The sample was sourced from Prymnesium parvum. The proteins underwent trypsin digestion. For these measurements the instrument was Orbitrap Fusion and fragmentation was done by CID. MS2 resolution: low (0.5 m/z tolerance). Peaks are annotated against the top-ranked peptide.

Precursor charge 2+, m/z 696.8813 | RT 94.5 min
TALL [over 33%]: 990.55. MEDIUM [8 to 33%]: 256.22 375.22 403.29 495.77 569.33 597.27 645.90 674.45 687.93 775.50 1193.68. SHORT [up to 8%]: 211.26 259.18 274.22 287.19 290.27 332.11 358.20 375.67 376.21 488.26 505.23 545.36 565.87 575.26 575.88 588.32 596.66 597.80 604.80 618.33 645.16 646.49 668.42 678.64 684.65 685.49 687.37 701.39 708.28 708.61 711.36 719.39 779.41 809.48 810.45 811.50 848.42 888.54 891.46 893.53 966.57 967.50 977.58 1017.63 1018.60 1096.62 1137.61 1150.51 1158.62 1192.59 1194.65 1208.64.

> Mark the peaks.
274.22 y2 | 375.22 y3 | 545.36 y5 | 708.28 y6 | 893.53 y8 | 990.55 y9 | 495.77 y9(2+) | 1137.61 y10 | 569.33 y10(2+) | 1208.64 y11 | 604.80 y11(2+) | 256.22 b3 | 403.29 b4 | 685.49 b7 | 848.42 b8 | 1018.60 b10 | 358.20 y3-NH3 | 597.27 b6-NH3 | 888.54 b9-NH3 | 687.93 p-H2O(2+)

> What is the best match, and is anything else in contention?
ALAFPNAYGLTVR, near certain

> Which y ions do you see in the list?
y2, y3, y5, y6, y8, y9, y10 and y11.